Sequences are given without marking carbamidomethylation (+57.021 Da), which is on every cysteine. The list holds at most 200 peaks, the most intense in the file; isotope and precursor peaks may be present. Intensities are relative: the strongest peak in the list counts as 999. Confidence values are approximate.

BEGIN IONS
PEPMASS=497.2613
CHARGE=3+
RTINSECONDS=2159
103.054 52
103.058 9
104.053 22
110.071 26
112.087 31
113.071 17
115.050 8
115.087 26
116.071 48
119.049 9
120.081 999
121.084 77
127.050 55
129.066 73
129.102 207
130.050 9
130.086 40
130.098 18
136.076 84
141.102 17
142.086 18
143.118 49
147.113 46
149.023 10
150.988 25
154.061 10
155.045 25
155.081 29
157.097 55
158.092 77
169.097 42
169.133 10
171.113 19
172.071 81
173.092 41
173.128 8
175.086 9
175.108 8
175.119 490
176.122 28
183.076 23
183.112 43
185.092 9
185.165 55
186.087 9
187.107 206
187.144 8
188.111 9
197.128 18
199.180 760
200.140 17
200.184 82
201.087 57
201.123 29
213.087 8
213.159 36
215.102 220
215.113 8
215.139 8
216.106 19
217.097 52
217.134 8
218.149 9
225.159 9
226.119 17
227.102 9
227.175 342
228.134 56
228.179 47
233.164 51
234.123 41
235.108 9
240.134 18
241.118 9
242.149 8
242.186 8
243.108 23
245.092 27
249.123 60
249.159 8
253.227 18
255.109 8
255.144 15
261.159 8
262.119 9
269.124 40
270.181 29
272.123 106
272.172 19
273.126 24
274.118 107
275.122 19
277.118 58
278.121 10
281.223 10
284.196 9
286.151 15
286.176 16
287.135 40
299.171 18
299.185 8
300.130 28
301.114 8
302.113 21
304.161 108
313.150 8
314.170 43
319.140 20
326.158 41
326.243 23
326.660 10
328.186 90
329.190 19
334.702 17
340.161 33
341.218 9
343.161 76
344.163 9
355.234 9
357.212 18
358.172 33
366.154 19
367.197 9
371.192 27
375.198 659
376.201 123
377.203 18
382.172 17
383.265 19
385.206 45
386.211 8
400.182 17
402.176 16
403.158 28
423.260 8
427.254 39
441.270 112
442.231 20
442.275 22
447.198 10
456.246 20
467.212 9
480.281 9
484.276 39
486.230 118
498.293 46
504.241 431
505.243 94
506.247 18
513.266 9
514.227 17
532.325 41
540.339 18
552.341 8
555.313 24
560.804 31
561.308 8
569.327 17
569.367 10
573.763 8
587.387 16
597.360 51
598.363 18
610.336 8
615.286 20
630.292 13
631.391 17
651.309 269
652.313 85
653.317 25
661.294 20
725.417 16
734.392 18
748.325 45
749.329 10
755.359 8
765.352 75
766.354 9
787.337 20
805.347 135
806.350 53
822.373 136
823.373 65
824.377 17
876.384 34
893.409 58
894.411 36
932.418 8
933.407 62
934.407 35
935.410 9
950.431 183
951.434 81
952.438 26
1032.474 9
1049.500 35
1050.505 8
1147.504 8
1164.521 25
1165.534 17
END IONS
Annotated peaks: {"175.119": "y1 +R", "304.161": "y2 +E", "375.198": "y3 +A", "504.241": "y4 +E", "651.309": "y5 +F", "326.158": "y5^2+", "765.352": "y6 +N", "822.373": "y7 +G", "893.409": "y8 +A", "950.431": "y9 +G", "1049.500": "y10 +V", "1164.521": "y11 +D", "227.175": "b2 +LI", "326.243": "b3 +V", "441.270": "b4 +D", "540.339": "b5 +V", "597.360": "b6 +G", "725.417": "b8 +AG", "158.092": "y1-NH3", "286.151": "y2-H2O", "287.135": "y2-NH3", "358.172": "y3-NH3", "486.230": "y4-H2O", "748.325": "y6-NH3", "805.347": "y7-NH3", "876.384": "y8-NH3", "932.418": "y9-H2O", "933.407": "y9-NH3", "1032.474": "y10-NH3", "1147.504": "y11-NH3", "573.763": "y11-H2O^2+", "423.260": "b4-H2O", "199.180": "a2", "569.367": "a6", "129.066": "internal-GA", "129.102": "internal-VG-CO", "157.097": "internal-VG", "172.071": "internal-GN", "173.092": "internal-EA-CO", "183.076": "internal-EA-H2O", "185.165": "internal-IV-CO", "186.087": "internal-GAG", "187.107": "internal-VD-CO", "201.087": "internal-EA", "213.159": "internal-IV", "215.102": "internal-VD", "228.134": "internal-VGA", "234.123": "internal-NF-CO", "243.108": "internal-AGN", "249.123": "internal-FE-CO", "262.119": "internal-NF", "272.123": "internal-DVG", "277.118": "internal-FE", "300.130": "internal-GAGN", "314.170": "internal-VDV", "319.140": "internal-GNF", "328.186": "internal-IVD", "343.161": "internal-DVGA", "371.192": "internal-VDVG", "427.254": "internal-IVDV", "112.087": "imm. R-NH3", "120.081": "imm. F", "121.084": "imm. F iso1", "176.122": "y1 iso1", "188.111": "internal-VD-CO iso1", "200.184": "a2 iso1", "216.106": "internal-VD iso1", "228.179": "b2 iso1", "273.126": "internal-DVG iso1", "278.121": "internal-FE iso1", "326.660": "y5^2+ iso1", "329.190": "internal-IVD iso1", "344.163": "internal-DVGA iso1", "376.201": "y3 iso1", "377.203": "y3 iso2", "442.275": "b4 iso1", "505.243": "y4 iso1", "506.247": "y4 iso2", "598.363": "b6 iso1", "652.313": "y5 iso1", "653.317": "y5 iso2", "749.329": "y6-NH3 iso1", "766.354": "y6 iso1", "806.350": "y7-NH3 iso1", "823.373": "y7 iso1", "824.377": "y7 iso2", "894.411": "y8 iso1", "934.407": "y9-NH3 iso1", "935.410": "y9-NH3 iso2", "951.434": "y9 iso1", "952.438": "y9 iso2", "1050.505": "y10 iso1", "1165.534": "y11 iso1"}
Best hit: LIVDVGAGNFEAER - firm
Calculated monoisotopic mass: 1488.7573 Da | Backbone bonds with an ion: 12 of 13 | Source protein: DUF4097 domain-containing protein (RIL182_01086, C7G6H4) | Location: 216-229 | Protein's organism: Roseburia intestinalis | Neutral mass: 1488.762 Da

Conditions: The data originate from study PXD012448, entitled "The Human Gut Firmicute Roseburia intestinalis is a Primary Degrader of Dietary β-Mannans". The sample was obtained from Roseburia intestinalis L1-82. Recorded for this sample: strain: L1-82; genome: PRJNA30005; medium: YCFA with 0.5% glucose; time: mid-exponential phase. The digest was prepared with trypsin. Instrument = Q Exactive; fragmentation = HCD.